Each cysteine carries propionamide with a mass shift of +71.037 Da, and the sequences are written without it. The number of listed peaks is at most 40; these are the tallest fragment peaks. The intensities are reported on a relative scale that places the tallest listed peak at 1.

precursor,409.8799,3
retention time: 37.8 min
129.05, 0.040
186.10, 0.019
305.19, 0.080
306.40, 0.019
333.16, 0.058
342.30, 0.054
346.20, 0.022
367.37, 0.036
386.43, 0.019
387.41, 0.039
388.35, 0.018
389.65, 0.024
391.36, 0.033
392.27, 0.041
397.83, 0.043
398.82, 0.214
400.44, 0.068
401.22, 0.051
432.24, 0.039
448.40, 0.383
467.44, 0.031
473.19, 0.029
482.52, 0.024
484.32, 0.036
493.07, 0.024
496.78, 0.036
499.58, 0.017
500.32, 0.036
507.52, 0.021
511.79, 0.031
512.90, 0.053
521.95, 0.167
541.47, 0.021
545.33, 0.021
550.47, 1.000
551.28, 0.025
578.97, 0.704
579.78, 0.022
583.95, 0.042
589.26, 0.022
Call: AGGFVLAQGDHR - 0.99
Mods: none
Calculated monoisotopic mass: 1226.6156 Da
Precursor mass error: +1.8 ppm
Backbone bonds with an ion: 7 of 11
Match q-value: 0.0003
Taxon: Clostridioides difficile
Precursor neutral mass: 1226.618 Da
Peak annotations:
129.05,b2
186.10,b3
305.19,a4
333.16,b4
398.82,y7^2+
432.24,b5
448.40,y8^2+
484.32,y4
521.95,y9^2+
545.33,b6
550.47,y10^2+
578.97,y11^2+

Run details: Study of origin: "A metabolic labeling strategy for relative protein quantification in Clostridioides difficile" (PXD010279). Origin (species): Clostridioides difficile 630. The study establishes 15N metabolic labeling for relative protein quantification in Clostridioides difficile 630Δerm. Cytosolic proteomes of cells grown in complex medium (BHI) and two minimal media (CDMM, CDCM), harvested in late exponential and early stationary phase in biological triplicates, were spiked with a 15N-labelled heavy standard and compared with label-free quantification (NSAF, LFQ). Digestion was done with trypsin. The mass spectrometer used was LTQ Orbitrap Velos, with CID as the fragmentation method. Low-resolution MS/MS; allow 0.5 m/z on fragment masses.